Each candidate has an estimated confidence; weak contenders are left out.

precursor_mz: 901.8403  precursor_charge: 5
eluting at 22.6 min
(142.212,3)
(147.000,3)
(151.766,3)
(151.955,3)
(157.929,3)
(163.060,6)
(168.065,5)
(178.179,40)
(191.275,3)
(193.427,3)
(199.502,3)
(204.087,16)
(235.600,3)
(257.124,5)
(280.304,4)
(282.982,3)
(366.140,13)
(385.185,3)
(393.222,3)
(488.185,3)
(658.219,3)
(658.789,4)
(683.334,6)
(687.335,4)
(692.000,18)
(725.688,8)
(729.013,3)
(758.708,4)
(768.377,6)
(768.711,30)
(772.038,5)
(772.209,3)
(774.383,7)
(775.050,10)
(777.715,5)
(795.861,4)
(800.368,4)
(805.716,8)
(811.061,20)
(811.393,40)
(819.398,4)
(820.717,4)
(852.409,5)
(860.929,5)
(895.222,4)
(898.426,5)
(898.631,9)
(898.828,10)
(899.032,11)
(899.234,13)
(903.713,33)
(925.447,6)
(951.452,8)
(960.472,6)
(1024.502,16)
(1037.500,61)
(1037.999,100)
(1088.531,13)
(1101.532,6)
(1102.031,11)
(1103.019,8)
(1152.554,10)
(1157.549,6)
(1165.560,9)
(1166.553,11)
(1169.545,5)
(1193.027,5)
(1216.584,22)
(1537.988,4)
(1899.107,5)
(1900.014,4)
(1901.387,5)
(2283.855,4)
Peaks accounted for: y13++ 860.929, y16++ +PQQ 1037.500, y16+++ 692.000, y17++ +Q 1101.532, y18++ +Q 1165.560, b12++ 768.377, b15++ +QQQ 960.472, b16++ +Q 1024.502, b16+++ 683.334, b17++ +Q 1088.531, b18++ +Q 1152.554, b18+++ 768.711, b19++ +Q 1216.584, b19+++ 811.393, y13-NH3++ 852.409, b15-H2O++ 951.452, b30-NH3++ 1901.387, parent-NH3^5 898.426, internal QQQ 385.185, parent-NH3^5 M+1 898.631, parent-NH3^5 M+2 898.828, parent-NH3^5 M+3 899.032, y16++ M+1 1037.999, y17++ M+1 1102.031
ID: HHLLQQ[+0.9840]QQQQQHQQQQQQQPQQQQQQHQQQQQQQR
Estimated probability: 10%
Close rivals: HHLLQ[+0.9840]QQQQQQHQQQQQQQPQQQQQQHQQQQQQQR (prob. 10%); HHLLQQQQ[+0.9840]QQQHQQQQQQQPQQQQQQHQQQQQQQR (prob. 10%); HHLLQQQ[+0.9840]QQQQHQQQQQQQPQQQQQQHQQQQQQQR (prob. 10%); none of these (prob. 60%)
Too few site-determining ions to place the modification firmly.
Observed mass: 4504.165 Da

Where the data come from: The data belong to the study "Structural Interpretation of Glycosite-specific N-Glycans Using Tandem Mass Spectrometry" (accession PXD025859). Digestion of the proteins employed trypsin. The measurements used Orbitrap Fusion Lumos as the mass spectrometer and HCD for fragmentation.